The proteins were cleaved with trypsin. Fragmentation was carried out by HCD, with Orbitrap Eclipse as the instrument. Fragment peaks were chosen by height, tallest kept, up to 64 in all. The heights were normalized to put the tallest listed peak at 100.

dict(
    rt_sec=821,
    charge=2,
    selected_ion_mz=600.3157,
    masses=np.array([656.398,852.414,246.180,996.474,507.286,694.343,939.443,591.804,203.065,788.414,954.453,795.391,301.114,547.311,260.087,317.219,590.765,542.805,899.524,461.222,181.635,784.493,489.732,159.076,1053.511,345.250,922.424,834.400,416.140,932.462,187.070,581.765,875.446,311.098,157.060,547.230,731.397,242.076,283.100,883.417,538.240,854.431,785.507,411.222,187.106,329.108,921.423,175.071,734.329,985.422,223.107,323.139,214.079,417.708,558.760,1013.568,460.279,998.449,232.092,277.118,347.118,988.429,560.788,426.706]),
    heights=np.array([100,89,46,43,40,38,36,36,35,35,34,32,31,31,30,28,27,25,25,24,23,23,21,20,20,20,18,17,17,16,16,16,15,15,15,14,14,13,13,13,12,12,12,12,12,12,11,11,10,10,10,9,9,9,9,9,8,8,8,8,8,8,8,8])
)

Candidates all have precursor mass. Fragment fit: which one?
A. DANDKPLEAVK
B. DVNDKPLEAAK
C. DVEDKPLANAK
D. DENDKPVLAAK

Selected: A, DANDKPLEAVK.

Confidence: firm, 99%
Identified fragments:
y(6): 656.398
y(2): 246.180
y(9)++: 507.286
precursor-NH3++: 591.804
b(9): 954.453
b(3): 301.114
y(3): 317.219
y(10)++: 542.805
y(8): 899.524
y(7): 784.493
a(2): 159.076
b(10): 1053.511
b(4): 416.140
b(2): 187.070
b(3)-H2O: 283.100
b(8): 883.417
int. PLEA: 411.222
y(9): 1013.568
Apparently also in the isolation window: SNGSGTM[Oxidation]SDVVK (2+), giving y(3) 345.250, y(4) 460.279, y(5) 547.311, y(6) 694.343, y(7) 795.391, y(8) 852.414, y(9) 939.443, y(10) 996.474